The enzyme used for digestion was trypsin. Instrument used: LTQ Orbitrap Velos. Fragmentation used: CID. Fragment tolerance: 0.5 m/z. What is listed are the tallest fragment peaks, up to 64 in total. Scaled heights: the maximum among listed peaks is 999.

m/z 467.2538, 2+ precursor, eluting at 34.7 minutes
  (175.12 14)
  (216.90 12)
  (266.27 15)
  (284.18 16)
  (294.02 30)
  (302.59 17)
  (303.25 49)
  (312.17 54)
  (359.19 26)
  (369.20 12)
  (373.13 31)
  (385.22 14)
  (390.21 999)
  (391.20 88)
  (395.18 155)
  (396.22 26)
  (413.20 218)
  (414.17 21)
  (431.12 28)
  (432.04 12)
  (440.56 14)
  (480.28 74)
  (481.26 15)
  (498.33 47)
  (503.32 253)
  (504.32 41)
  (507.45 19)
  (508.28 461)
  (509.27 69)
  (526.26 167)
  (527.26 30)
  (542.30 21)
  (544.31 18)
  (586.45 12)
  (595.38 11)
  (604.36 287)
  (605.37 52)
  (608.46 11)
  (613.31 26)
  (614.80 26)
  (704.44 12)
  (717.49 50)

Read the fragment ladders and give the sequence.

The neutral mass calculated from the precursor m/z 467.2538 and charge 2+ is 932.493 Da.

Take water plus a proton (19.018) as the start and read the y series from the C-terminus:
y1 175.12: +156.10 = R
y2 303.25: +128.13 = K/Q
y3 390.21: +86.96 = S
y4 503.32: +113.11 = L/I
y5 604.36: +101.04 = T
y6 717.49: +113.13 = L/I
Gap between the last y ion and the whole peptide (MH+): 216.01 = perhaps D + T, or E + S (order unknown)

The b ladder begins at 1.007 (a proton) and is read from the N-terminus:
b? 431.12: +430.11 = residues left unassigned
b? 544.31: +113.19 = L/I
From: last b ion; to: whole peptide (MH+ - H2O); difference: 371.18 = residues left unassigned

Reading, N- to C-terminus: {216.01}LTLS(K/Q)R (unresolved stretches are given as masses). L is written for L/I.

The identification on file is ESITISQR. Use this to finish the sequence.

216.01: ES, 216.075 by calculation
Whole peptide: calculated 932.493 Da, measured 932.493.

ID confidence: 0.99
Peak identities: y1 175.12, y2 303.25, y3 390.21, y4 503.32, y5 604.36, y6 717.49, y6^2 359.19, b4 431.12, b5 544.31, y3-NH3 373.13, b3-H2O 312.17, b4-H2O 413.20, b5-H2O 526.26, b6-H2O 613.31, y3 13C 391.20, b4-H2O 13C 414.17, y4 13C 504.32, b5-H2O 13C 527.26, y5 13C 605.37